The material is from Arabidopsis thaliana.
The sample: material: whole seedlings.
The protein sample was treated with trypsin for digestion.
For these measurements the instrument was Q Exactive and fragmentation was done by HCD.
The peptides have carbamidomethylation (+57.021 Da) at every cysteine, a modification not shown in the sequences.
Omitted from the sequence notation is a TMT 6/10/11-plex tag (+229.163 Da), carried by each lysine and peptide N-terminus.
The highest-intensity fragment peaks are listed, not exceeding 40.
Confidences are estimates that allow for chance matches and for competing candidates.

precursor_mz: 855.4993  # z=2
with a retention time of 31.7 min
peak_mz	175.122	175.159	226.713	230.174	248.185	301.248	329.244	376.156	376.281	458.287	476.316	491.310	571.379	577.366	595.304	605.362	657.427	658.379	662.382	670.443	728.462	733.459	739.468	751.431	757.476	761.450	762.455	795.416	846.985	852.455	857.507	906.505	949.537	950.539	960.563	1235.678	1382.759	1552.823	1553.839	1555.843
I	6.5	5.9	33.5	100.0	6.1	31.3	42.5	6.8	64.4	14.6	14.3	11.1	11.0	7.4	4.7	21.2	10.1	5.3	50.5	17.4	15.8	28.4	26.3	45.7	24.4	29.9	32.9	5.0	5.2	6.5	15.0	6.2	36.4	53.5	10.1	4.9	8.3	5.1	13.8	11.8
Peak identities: 376.281: y(1) +K | 491.310: y(2) +D | 751.431: y(4) +PY | 949.537: y(6) +PT | 329.244: b(1) +V | 476.316: b(2) +F | 605.362: b(3) +E | 662.382: b(4) +G | 761.450: b(5) +V | 301.248: a(1) | 577.366: a(3) | 733.459: a(5) | 846.985: precursor-NH3^2 | 376.156: internal PYD | 230.174: cleaved tag
Top hit: VFEGVPTPYDK
Probability: 0.99
Elemental formula: C75[13C]8H126N14[15N]2O22
Theoretical neutral mass: 1708.9442 Da
Mass error: +23.3 ppm
Cleavages seen: 8 of 10
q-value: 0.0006
Stretches of unproven order: P6-T7, P8-Y9